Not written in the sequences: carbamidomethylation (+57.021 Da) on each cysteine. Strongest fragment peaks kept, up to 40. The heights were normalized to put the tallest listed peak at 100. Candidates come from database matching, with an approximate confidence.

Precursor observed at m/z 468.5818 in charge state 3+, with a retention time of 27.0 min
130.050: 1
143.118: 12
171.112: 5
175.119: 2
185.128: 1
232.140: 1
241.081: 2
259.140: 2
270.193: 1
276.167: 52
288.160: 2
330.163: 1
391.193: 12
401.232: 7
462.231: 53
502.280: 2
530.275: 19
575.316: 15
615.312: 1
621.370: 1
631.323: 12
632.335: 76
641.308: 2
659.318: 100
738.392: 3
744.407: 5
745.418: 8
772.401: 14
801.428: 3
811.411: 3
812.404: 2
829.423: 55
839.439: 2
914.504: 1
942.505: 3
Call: RIMEEIGIADTR - very strong, 99%
Mods: none; Backbone bonds with an ion: 10 of 11; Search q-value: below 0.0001; From protein: Integration host factor-like helix-two turn-helix domain-containing protein (FEAC_19520, A0A0D8FVS0); Location: 75-86; Order taken from the database: R1-I2
Assignments:
659.318,b5
632.335,y6
829.423,b7
462.231,y4
276.167,y2
530.275,b4
575.316,y5
772.401,b6
631.323,a5
143.118,internal IG-CO
391.193,y3
745.418,y7
401.232,b3
744.407,a6
171.112,internal IG
801.428,a7
942.505,b8
811.411,b7-H2O
175.119,y1
641.308,b5-H2O
288.160,y5++
502.280,a4
259.140,y2-NH3
812.404,b7-NH3
270.193,b2
330.163,b5++
615.312,b11++
185.128,internal IA

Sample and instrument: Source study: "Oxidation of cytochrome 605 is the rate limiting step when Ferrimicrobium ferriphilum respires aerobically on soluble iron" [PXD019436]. The origin of the sample is Ferrimicrobium acidiphilum DSM 19497. The digesting enzyme was trypsin. Spectra from Orbitrap Fusion, fragmentation method HCD.